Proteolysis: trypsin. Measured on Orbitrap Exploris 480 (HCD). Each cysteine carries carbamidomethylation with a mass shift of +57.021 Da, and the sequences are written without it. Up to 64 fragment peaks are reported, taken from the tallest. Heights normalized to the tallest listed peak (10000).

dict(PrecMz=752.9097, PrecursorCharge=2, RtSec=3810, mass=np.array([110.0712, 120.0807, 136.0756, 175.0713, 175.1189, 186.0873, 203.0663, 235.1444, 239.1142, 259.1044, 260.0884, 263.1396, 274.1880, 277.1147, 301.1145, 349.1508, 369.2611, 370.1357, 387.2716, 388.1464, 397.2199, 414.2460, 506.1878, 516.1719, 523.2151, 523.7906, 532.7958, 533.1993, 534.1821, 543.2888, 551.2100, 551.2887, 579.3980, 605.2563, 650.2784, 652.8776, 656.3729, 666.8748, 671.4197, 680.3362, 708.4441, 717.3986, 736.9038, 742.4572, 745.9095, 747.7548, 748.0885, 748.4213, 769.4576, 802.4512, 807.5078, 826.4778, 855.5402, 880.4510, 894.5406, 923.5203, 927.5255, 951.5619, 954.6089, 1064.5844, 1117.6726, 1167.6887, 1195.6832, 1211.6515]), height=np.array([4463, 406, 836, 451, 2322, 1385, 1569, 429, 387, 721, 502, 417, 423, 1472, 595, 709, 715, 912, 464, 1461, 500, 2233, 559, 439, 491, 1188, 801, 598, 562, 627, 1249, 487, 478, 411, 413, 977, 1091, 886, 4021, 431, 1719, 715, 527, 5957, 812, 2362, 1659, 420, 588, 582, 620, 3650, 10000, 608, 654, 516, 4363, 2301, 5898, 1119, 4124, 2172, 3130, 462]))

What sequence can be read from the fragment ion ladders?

Precursor (2+) at m/z 752.9097: neutral mass 1503.805 Da.

y series, C-terminal residue first, counted from water plus a proton (19.018):
y1 175.1189: +156.1011 = R
y2 274.1880: +99.0691 = V
y3 387.2716: +113.0836 = L/I
y? 671.4197: +284.1481 = possibly Q + R (order not shown)
y? 742.4572: +71.0375 = A
y? 855.5402: +113.0830 = L/I
y? 954.6089: +99.0687 = V
y? 1117.6726: +163.0637 = Y
Delta (MH+ - last y): 387.14 = a gap of unknown composition

For the b series, read from the N-terminus and start from a proton (1.007):
b2 203.0663: +202.0590 = possibly A + M, or D + S (order not shown)
b3 260.0884: +57.0221 = G
b4 388.1464: +128.0580 = Q
b5 551.2100: +163.0636 = Y
b6 650.2784: +99.0684 = V

Combined: <gap 202.0590>GQYVLA<gap 284.1481>LVR. These steps give only the mass of each gap. Mass does not tell L from I, so L stands for either.

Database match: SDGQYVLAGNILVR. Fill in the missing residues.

SD weighs 202.059, for the gap of 202.0590.
GNI weighs 284.148, for the gap of 284.1481.
Calculated mass 1503.805 Da; observed 1503.805 Da.

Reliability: 0.99
Fragment matches:
m/z 136.0756: immonium Y
m/z 175.0713: a2+
m/z 175.1189: y1+
m/z 186.0873: int. GQ
m/z 203.0663: b2+
m/z 235.1444: int. YV-CO
m/z 260.0884: b3+
m/z 263.1396: int. YV
m/z 274.1880: y2+
m/z 301.1145: int. DGQ
m/z 349.1508: int. GQY
m/z 370.1357: b4-H2O+
m/z 387.2716: y3+
m/z 388.1464: b4+
m/z 523.2151: a5+
m/z 533.1993: b5-H2O+
m/z 534.1821: b5-NH3+
m/z 551.2100: b5+
m/z 650.2784: b6+
m/z 671.4197: y6+
m/z 742.4572: y7+
m/z 855.5402: y8+
m/z 954.6089: y9+
m/z 1117.6726: y10+
Apparently also in the isolation window: RVIPLEVSGPFHTGLLEPAAR (3+, m/z 753.76): b3+ 369.2611, y4+ 414.2460, y5+ 543.2888, b5+ 579.3980, y6+ 656.3729, b6+ 708.4441, y7+ 769.4576, b7+ 807.5078, y8+ 826.4778, b8+ 894.5406, y9+ 927.5255, b9+ 951.5619, y10+ 1064.5844, b11+ 1195.6832, y11+ 1211.6515